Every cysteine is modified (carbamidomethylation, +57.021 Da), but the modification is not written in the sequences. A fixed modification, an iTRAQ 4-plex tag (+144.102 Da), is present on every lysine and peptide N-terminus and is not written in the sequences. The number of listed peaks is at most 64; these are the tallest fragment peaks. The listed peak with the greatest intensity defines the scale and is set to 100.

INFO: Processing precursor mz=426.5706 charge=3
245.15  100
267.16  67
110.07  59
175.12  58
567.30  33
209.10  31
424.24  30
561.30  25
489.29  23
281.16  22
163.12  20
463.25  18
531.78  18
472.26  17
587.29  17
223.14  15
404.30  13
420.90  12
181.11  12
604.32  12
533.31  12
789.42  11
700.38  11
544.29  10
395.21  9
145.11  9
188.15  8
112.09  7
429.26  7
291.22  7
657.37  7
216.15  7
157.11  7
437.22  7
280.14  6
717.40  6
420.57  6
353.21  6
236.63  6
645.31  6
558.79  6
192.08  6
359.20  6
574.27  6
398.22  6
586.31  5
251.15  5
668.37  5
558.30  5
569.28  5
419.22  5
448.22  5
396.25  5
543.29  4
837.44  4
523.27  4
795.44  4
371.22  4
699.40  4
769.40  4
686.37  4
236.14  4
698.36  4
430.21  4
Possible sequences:
1. AHAHLDTGRR - 99%
Mods: only the fixed ones
Elemental formula: C50[13C]3H88N21[15N]O15
Calculated mass: 1276.6871 Da
Precursor mass error: +2.3 ppm
Precursor neutral mass: 1276.690 Da
Residues whose order the peaks leave open: T7-R9
Peaks accounted for:
245.15  100 <y4++>
267.16  67 <unassigned>
110.07  59 <imm(H)>
175.12  58 <y1+>
567.30  33 <unassigned>
209.10  31 <internal HA>
424.24  30 <b3+>
561.30  25 <b4+>
489.29  23 <y4+>
281.16  22 <b4++>
163.12  20 <unassigned>
463.25  18 <y8++>
531.78  18 <y9++>
472.26  17 <y4-NH3+>
587.29  17 <y5-NH3+>
223.14  15 <unassigned>
404.30  13 <unassigned>
420.90  12 <precursor-NH3+++>
181.11  12 <internal HA-CO>
604.32  12 <y5+>
533.31  12 <a4+>
789.42  11 <b6+>
700.38  11 <y6-NH3+>
544.29  10 <unassigned>
395.21  9 <b6++>
145.11  9 <tag ion>
188.15  8 <a1+>
112.09  7 <imm(R-NH3)>
429.26  7 <unassigned>
291.22  7 <unassigned>
657.37  7 <unassigned>
216.15  7 <b1+>
157.11  7 <y1-H2O+>
437.22  7 <internal AHLD>
280.14  6 <unassigned>
717.40  6 <y6+>
420.57  6 <precursor-H2O+++>
353.21  6 <b2+>
236.63  6 <y4-NH3++>
645.31  6 <unassigned>
558.79  6 <unassigned>
192.08  6 <unassigned>
359.20  6 <y6++>
574.27  6 <unassigned>
398.22  6 <unassigned>
586.31  5 <y5-H2O+>
251.15  5 <internal HL>
668.37  5 <unassigned>
558.30  5 <unassigned>
569.28  5 <unassigned>
419.22  5 <y7-NH3++>
448.22  5 <unassigned>
396.25  5 <a3+>
543.29  4 <b4-H2O+>
837.44  4 <y7-NH3+>
523.27  4 <y9-NH3++>
795.44  4 <unassigned>
371.22  4 <y3-NH3+>
699.40  4 <y6-H2O+>
769.40  4 <unassigned>
686.37  4 <unassigned>
236.14  4 <y4-H2O++>
698.36  4 <unassigned>
430.21  4 <internal DTGR>

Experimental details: The sample comes from Homo sapiens. The protease used was trypsin. The mass spectrometer used for acquisition was LTQ Orbitrap Velos.